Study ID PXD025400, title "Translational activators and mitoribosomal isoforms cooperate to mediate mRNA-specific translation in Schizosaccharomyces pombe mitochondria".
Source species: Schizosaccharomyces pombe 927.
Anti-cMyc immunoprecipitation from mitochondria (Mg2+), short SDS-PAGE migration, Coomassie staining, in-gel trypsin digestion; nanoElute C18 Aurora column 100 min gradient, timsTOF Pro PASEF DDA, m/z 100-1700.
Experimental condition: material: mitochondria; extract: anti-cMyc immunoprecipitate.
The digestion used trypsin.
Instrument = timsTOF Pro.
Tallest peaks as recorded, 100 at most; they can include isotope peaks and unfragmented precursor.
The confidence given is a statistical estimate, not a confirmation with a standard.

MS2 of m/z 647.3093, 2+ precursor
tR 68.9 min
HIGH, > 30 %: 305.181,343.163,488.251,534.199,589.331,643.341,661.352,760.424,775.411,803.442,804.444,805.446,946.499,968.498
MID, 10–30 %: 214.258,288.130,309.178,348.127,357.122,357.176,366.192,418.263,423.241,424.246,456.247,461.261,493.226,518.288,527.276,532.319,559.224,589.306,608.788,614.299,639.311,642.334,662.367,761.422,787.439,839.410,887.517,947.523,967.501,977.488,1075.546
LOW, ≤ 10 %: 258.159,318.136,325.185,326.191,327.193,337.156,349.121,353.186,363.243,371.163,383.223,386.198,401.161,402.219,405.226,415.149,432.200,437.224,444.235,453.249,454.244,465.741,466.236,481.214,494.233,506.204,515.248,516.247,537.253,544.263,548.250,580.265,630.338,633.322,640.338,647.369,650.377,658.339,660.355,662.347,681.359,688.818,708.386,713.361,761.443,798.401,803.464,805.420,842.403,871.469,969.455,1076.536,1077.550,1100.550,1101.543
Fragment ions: y3 = 305.181, y4 = 418.263, y5 = 532.319, y6 = 661.352, y7 = 760.424, y8 = 946.499, y9 = 1075.546, b3 = 348.127, b4 = 534.199, y6-18 = 643.341, a4 = 506.204, int(VEN) = 343.163, int(ENI) = 357.176, int(VENI) = 456.247, y7 M+1 = 761.422
Peptide: SMEWVENIASK
Chance of being right: 0.99
PTMs: none | Elemental formula: C56H88N14O19S | Calculated monoisotopic mass: 1292.6071 Da | Share of listed intensity explained: 34% | Source protein: CUE domain-containing protein 5 (SPBC16E9.02c, O14319) | Residues: 163-173 | Taxon: Schizosaccharomyces pombe | Measured neutral mass: 1292.604 Da